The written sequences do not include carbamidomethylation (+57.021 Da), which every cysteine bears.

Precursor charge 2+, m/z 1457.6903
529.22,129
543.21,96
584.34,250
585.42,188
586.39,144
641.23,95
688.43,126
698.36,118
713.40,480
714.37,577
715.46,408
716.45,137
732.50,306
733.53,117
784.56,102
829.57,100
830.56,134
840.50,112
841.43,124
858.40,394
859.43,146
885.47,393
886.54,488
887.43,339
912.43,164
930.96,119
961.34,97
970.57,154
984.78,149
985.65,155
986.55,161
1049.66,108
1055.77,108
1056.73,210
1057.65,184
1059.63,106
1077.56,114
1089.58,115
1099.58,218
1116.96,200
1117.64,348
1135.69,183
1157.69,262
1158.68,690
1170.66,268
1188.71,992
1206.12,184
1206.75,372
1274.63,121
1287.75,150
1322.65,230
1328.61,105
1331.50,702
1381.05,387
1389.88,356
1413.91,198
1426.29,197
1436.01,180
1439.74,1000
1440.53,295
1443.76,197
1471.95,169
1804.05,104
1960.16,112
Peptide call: GVEYHSANPPLYDSSTFHQTSLGGDVK[Label:13C(6)15N(2)]
Probability correct: 0.90
Mods: a heavy SILAC label on K27; Elemental formula: C122[13C]6H188N32[15N]2O44; Theoretical neutral mass: 2913.3661 Da; Share of listed intensity explained: 11%; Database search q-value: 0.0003; Stretches of unproven order: G1-N8, P10-Y12, S14-F17, T20-K27
Fragment ions: 784.56 = y8+ | 840.50 = b8-H2O+ | 841.43 = b8-NH3+ | 858.40 = b8+ | 859.43 = b8+ iso1 | 912.43 = y9+ | 1049.66 = y10+ | 1328.61 = b12+ | 1443.76 = b13+ | 1471.95 = y14+ | 1960.16 = y18+

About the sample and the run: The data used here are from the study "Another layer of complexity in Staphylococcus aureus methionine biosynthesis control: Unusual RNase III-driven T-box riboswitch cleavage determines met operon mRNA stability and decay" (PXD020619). The material is from Staphylococcus aureus subsp. aureus str. Newman. Recorded for this sample: strain: Newman; material: cells; medium: chemically defined medium without methionine; treatment: methionine addition after methionine deprivation; dose: 10 mM methionine. The sample was digested using trypsin. The fragment scans are low resolution (about ±0.5 m/z).